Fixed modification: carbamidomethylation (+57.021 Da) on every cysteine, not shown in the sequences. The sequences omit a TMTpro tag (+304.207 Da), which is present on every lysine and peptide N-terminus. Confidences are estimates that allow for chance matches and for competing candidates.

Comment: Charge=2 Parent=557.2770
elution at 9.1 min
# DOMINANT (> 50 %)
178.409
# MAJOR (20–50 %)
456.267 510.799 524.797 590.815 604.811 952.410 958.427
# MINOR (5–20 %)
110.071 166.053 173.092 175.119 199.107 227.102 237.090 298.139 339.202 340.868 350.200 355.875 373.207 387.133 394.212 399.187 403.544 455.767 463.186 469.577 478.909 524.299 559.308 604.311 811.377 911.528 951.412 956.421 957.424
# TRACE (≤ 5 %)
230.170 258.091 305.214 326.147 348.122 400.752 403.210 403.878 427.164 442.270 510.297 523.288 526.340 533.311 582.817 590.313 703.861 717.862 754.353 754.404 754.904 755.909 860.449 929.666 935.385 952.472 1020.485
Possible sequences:
- SMCAGQR | 0.90
Modifications: only the fixed ones
Elemental formula: C37[13C]7H77N13[15N]2O14S2
Theoretical neutral mass: 1112.5391 Da
Explained intensity: 4%
Bond coverage: 4 of 6
Residues the ladder does not order: S1-M2, C3-A4
Matched peaks: 175.119 y1, 811.377 b5, 754.353 b4, 305.214 whole tag, 523.288 b2

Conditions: The sample was obtained from Homo sapiens. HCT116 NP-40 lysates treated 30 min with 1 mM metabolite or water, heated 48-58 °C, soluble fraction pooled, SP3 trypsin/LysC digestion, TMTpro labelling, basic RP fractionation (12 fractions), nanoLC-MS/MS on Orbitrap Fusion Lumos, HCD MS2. Digest: trypsin. Instrument: Orbitrap Fusion Lumos, HCD.